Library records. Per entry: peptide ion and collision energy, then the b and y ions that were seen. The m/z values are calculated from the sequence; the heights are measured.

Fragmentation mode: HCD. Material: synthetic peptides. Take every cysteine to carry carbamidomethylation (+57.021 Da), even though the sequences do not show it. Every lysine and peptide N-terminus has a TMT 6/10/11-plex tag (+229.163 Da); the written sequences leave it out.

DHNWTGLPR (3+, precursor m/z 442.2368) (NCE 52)
175.119	26	y1
241.632	7	b2 2+
272.172	21	y2
298.653	3	b3 2+
345.197	100	b1
385.256	2	y3
442.277	15	y4
482.256	19	b2
543.325	7	y5
596.299	3	b3

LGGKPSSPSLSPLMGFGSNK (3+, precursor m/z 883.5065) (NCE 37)
343.254	21	b1
376.276	39	y1
391.224	1	y5 2+
400.276	6	b2
407.781	17	b4 2+
419.735	2	y6 2+
457.297	3	b3
485.255	1	y7 2+
490.319	23	y2
499.824	13	b6 2+
543.340	38	b7 2+
577.351	23	y3
590.323	8	y9 2+
591.866	1	b8 2+
633.839	1	y10 2+
634.372	67	y4
635.382	79	b9 2+
691.924	51	b10 2+
735.440	100	b11 2+
781.441	26	y5
783.966	10	b12 2+
814.555	28	b4
838.462	87	y6
840.508	37	b13 2+
906.029	8	b14 2+
934.539	9	b15 2+
969.503	47	y7
998.640	5	b6
1008.074	2	b16 2+
1036.584	4	b17 2+
1082.587	13	y8
1085.672	11	b7
1153.633	6	y19 2+
1179.639	47	y9
1266.671	18	y10
1269.757	8	b9
1379.755	2	y11
1382.841	7	b10
1466.787	2	y12
1469.873	11	b11
1563.840	5	y13
1834.957	3	y16

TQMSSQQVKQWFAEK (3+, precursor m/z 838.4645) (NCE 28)
331.218	14	b1
376.276	57	y1
459.276	14	b2
505.318	29	y2
576.355	43	y3
590.317	14	b3
697.913	43	y7 2+
723.424	43	y4
738.916	86	b9 2+
747.448	14	y8 2+
802.945	100	b10 2+
895.985	57	b11 2+
909.503	29	y5
962.538	14	y12 2+
969.519	29	b12 2+
1028.058	14	y13 2+
1037.562	14	y6
1069.559	29	b14 2+
1092.088	14	y14 2+

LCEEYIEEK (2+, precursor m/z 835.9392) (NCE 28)
343.254	100	b1
376.276	96	y1
503.285	34	b2
505.318	78	y2
632.328	41	b3
634.361	62	y3
664.816	3	y8 2+
747.445	34	y4
761.370	62	b4
910.508	38	y5
924.433	41	b5
1037.517	28	b6
1039.551	23	y6
1166.560	29	b7
1168.594	11	y7
1295.603	20	b8
1328.624	31	y8

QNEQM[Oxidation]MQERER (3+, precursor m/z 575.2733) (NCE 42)
175.119	91	y1
230.635	42	y3 2+
295.156	9	y4 2+
304.162	26	y2
358.229	60	b1
359.186	9	y5 2+
424.706	9	y6 2+
460.263	11	y3
472.272	89	b2
589.305	6	y4
601.314	100	b3
710.829	4	b9 2+
717.364	6	y5
729.373	77	b4
775.350	6	b10 2+
848.404	4	y6

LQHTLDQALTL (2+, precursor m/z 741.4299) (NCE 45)
132.102	6	y1
233.150	9	y2
343.254	34	b1
411.755	7	b5 2+
469.269	62	b6 2+
471.313	100	b2
533.298	7	b7 2+
568.817	1	b8 2+
608.372	34	b3
709.419	14	b4
822.503	3	b5
937.530	17	b6
1065.589	2	b7

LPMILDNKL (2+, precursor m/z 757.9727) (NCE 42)
343.254	100	b1
440.307	9	b2
489.360	21	y2
571.348	20	b3
603.403	56	y3
684.432	12	b4
692.425	1	b8 2+
718.430	25	y4
797.516	4	b5
831.514	23	y5
912.543	8	b6
944.598	9	y6
1026.586	2	b7
1075.638	5	y7
1172.691	31	y8

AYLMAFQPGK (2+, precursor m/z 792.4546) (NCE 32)
301.207	22	b1
376.276	12	y1
433.297	5	y2
464.271	28	b2
530.350	100	y3
577.355	34	b3
658.409	13	y4
708.395	31	b4
779.432	34	b5
805.477	18	y5
876.514	23	y6
926.501	25	b6
1007.555	18	y7
1054.559	39	b7
1120.639	10	y8
1208.634	1	b9
1283.702	9	y9

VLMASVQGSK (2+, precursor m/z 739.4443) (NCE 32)
329.239	76	b1
376.276	100	y1
442.323	51	b2
463.308	10	y2
520.329	37	y3
573.363	45	b3
644.400	36	b4
648.388	35	y4
731.432	48	b5
747.456	24	y5
830.501	19	b6
834.488	42	y6
905.525	40	y7
958.559	23	b7
1015.581	7	b8
1036.566	39	y8
1149.650	52	y9

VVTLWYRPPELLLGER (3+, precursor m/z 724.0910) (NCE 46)
175.119	100	y1
181.095	3	y3 2+
304.162	5	y2
329.239	66	b1
361.183	12	y3
428.307	45	b2
474.267	12	y4
529.355	86	b3
574.345	9	b7 2+
587.351	11	y5
642.439	58	b4
700.435	28	y6
735.919	27	b10 2+
792.461	8	b11 2+
821.459	7	y13 2+
828.518	17	b5
926.531	24	y8
991.581	7	b6
1023.583	61	y9